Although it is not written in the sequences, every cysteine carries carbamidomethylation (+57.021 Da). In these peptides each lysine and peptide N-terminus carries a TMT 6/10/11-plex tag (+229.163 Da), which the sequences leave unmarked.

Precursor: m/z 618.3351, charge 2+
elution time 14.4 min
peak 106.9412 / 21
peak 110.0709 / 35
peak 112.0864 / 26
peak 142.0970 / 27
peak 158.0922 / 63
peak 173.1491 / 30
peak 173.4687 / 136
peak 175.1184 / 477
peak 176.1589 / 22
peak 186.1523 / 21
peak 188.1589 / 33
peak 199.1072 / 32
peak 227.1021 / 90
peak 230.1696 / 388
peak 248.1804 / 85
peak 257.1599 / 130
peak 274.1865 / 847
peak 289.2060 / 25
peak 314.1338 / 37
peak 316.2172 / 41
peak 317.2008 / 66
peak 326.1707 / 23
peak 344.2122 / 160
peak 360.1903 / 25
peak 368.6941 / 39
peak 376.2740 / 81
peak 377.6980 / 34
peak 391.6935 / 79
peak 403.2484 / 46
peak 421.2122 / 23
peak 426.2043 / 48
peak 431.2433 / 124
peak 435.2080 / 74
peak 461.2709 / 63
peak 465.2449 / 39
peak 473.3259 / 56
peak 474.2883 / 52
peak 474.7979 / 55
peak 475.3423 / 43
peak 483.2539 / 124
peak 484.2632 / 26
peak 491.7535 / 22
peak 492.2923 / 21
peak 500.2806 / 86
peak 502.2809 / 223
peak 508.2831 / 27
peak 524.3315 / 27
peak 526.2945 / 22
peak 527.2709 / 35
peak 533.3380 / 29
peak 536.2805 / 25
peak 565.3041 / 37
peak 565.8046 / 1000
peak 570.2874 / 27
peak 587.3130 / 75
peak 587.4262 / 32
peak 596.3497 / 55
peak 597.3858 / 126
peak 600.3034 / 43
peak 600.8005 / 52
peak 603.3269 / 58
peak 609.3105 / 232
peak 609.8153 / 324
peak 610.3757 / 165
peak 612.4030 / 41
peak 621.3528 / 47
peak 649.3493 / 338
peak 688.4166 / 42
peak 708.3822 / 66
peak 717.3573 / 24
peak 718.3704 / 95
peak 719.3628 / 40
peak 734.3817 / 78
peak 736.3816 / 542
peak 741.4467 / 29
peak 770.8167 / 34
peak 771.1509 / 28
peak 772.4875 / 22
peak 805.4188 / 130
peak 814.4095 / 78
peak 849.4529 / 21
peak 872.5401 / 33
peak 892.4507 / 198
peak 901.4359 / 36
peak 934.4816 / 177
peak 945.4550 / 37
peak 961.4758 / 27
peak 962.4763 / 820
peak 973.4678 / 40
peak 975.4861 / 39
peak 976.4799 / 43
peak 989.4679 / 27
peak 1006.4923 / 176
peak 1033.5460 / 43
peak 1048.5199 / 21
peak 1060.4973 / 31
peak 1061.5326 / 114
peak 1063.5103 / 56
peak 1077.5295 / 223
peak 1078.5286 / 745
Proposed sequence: NSAFSPEVR
Confidence: 0.90
Modifications: only the fixed ones | Theoretical neutral mass: 1234.6509 Da | Error: +3.8 ppm | Bond coverage: 7 of 8 | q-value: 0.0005 | From protein: Zn(2)-C6 fungal-type domain-containing protein (CTHT_0015780, G0S229) | Protein positions: 737-745 | Taxon: Chaetomium thermophilum | Order not fixed by the main ion series: P6-E7
Assignments: y2 (274.19) | b7 (962.48) | b5 (736.38) | y1 (175.12) | whole tag (230.17) | b4 (649.35) | precursor-NH3²⁺ (609.82) | b3 (502.28) | y8 (892.45) | a7 (934.48) | b1 (344.21) | y7 (805.42) | y2-NH3 (257.16) | y4-NH3 (483.25) | b2 (431.24) | b5-H2O (718.37) | internal PE (227.10) | y4 (500.28) | y6 (734.38) | y5 (587.31) | a5 (708.38) | y1-NH3 (158.09) | a3 (474.29) | a4 (621.35) | a2 (403.25) | a1 (316.22) | internal SPE (314.13) | b7-NH3 (945.46) | internal PE-CO (199.11) | y5-NH3 (570.29) | imm R-NH3 (112.09) | y6-NH3 (717.36) | internal PEV (326.17)

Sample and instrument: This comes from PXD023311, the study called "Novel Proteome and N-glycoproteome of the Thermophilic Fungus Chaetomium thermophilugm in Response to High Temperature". Source species: Thermochaetoides thermophila. The sample: strain: CGMCC 3.17990; material: mycelium; medium: CCM medium; time: 3 days growth; temperature: 30, 50 and 55 °C mixed in one TMT set; fraction: 18. For digestion, trypsin was used. Spectra were acquired by HCD fragmentation; the instrument was Q Exactive Plus.